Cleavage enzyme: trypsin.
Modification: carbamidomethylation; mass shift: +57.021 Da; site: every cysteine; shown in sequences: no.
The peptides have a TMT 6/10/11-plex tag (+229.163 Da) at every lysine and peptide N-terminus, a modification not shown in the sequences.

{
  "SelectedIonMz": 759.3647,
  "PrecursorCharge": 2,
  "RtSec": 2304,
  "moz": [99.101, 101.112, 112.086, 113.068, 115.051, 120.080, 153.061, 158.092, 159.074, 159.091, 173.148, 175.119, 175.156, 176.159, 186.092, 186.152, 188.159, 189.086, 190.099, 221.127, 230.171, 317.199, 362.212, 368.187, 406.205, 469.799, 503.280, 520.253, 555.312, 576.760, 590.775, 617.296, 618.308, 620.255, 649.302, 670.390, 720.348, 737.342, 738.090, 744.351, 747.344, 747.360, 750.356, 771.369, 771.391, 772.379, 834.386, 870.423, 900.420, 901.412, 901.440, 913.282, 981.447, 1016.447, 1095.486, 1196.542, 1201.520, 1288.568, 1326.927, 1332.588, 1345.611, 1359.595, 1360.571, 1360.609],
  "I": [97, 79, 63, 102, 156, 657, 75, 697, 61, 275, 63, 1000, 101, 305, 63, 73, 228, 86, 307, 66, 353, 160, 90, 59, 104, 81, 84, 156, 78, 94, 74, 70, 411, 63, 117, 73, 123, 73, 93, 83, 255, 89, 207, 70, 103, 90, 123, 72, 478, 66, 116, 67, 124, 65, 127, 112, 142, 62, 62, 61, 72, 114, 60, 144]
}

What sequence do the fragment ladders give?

Neutral precursor mass: 1516.715 Da, from m/z 759.3647 at charge 2+.

The y ions, taken from the C-terminus, build up from water plus a proton (19.018):
y1 175.119: +156.101 = R
y? 771.369: +596.250 = unidentified residues
y? 900.420: +129.051 = E
y? 1201.520: +301.100 = a mass that would fit D + W
Difference between MH+ and the last y ion: 316.20 = S with the terminal +229.16

b series, read from the N-terminus, starting from a proton (1.007):
b1 317.199: +316.192 = S with the terminal +229.16
b2 503.280: +186.081 = W
b3 618.308: +115.028 = D
b4 747.344: +129.036 = E
b5 834.386: +87.042 = S
b6 981.447: +147.061 = F
b7 1095.486: +114.039 = N
b8 1196.542: +101.056 = T
MH+ less water exceeds the last b ion by 303.17, corresponding to a mass that would fit F + R

From b 1196.542, y 175.119 and the neutral mass: 147.07 = F

The peptide comes out as SWDESFNTFR, calculated mass 1516.715 Da.

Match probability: 99%
Peak assignments: imm. R-NH3 = 112.086; imm. F = 120.080; y1-NH3 = 158.092; imm. W = 159.091; y1 = 175.119; cleaved tag = 230.171; b1 = 317.199; y3-NH3 = 406.205; b2 = 503.280; y4-NH3 = 520.253; b3 = 618.308; b4 = 747.344; parent-H2O^2+ = 750.356; y6 = 771.369; b5 = 834.386; y7 = 900.420; b6 = 981.447; b7 = 1095.486; b8 = 1196.542; y9 = 1201.520